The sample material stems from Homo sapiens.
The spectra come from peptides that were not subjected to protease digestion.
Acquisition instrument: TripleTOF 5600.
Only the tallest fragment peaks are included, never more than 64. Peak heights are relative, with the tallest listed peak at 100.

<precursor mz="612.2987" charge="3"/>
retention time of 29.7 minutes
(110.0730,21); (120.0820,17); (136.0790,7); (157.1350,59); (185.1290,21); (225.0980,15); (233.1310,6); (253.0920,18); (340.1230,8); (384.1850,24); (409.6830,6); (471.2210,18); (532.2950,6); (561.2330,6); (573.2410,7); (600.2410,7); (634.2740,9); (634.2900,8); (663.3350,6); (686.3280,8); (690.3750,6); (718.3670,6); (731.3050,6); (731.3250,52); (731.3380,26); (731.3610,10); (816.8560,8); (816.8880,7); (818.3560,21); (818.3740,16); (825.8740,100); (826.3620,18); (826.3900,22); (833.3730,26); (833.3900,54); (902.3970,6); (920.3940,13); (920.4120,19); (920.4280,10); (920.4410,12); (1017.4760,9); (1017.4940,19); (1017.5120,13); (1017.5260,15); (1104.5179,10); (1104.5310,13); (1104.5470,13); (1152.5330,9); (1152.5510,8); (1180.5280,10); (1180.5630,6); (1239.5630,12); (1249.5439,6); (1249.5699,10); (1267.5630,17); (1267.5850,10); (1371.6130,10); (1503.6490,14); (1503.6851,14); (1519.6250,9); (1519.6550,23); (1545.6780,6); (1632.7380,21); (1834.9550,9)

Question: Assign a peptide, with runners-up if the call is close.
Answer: AIFLRDWDSPYSHDL (very strong, 99%)

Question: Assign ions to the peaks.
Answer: 384.1850 -> y3; 471.2210 -> y4; 634.2900 -> y5; 731.3380 -> y6; 818.3740 -> y7; 409.6830 -> y7++; 1503.6851 -> y12; 825.8740 -> y13++; 185.1290 -> b2; 1017.5120 -> b8; 1104.5470 -> b9; 1632.7380 -> y13-H2O; 816.8880 -> y13-H2O++; 157.1350 -> a2; 340.1230 -> internal SHD; 573.2410 -> internal RDWD; 600.2410 -> internal PYSHD; 110.0730 -> immonium H; 120.0820 -> immonium F